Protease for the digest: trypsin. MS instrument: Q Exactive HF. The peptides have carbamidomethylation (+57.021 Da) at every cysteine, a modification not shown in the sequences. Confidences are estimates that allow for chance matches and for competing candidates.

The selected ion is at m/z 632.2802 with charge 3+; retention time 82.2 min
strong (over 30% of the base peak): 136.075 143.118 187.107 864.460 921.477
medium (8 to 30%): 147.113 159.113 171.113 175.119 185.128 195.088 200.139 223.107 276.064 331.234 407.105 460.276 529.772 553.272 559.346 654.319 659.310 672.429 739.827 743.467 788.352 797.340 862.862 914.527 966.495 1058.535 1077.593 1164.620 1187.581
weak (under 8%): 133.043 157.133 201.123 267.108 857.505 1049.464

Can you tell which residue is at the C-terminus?
Arginine, i.e. R.

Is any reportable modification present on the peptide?
No, nothing to report.

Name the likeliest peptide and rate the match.
GIMDCMEHGPLTGSYAR [near certain]

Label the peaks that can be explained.
143.118	a2
921.477	y9
136.075	immonium Y
864.460	y8
1058.535	y10
654.319	y6
171.113	b2
553.272	y5
529.772	y10^2
175.119	y1
407.105	int MDC
797.340	y14^2
862.862	y15^2
739.827	y13^2
276.064	int DC
1187.581	y11
195.088	int HG
133.043	immonium C(cam)
267.108	int EH

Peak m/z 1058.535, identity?
Peak at m/z 1058.535, assigned y10: the last 10 residues (HGPLTGSYAR), charge 1+.

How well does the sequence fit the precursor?
The calculated m/z equals 632.2797; accordingly, the error equals +0.8 ppm.